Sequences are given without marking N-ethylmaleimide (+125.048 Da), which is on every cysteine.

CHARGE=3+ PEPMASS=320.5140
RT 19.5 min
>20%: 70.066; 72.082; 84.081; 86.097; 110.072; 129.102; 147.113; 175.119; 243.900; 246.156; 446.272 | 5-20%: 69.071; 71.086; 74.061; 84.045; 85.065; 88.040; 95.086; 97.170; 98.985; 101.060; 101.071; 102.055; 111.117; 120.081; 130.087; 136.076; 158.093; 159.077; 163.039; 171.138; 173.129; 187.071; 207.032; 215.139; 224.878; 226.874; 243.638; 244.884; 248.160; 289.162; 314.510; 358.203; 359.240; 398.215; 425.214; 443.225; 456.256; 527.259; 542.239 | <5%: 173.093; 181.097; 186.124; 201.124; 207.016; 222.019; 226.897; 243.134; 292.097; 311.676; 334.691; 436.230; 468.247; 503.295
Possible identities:
- GKGEAASLAR (high)
Mods: none; Calculated mass: 958.5196 Da; Explained intensity: 35%; Cleavages seen: 6 of 9; Protein: non-specific serine/threonine protein kinase (Gcn2, A0A0B4KHX7); Location: 1198-1207; Species: Drosophila melanogaster
Annotated peaks: 84.045 (imm(E-H2O)), 84.081 (imm(K-NH3)), 86.097 (imm(L/I)), 102.055 (imm(E)), 158.093 (y1-NH3), 175.119 (y1), 186.124 (b2), 246.156 (y2), 314.510 (precursor-H2O+++), 359.240 (y3), 425.214 (b5-H2O), 443.225 (b5), 446.272 (y4)

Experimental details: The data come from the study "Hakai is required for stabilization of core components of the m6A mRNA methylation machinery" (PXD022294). Organism: Drosophila melanogaster. Sample conditions: strain: S2R+; material: cells; genotype: control knockdown (lacZ dsRNA). Protease for the digest: trypsin. How were the spectra acquired? On Q Exactive Plus, using HCD.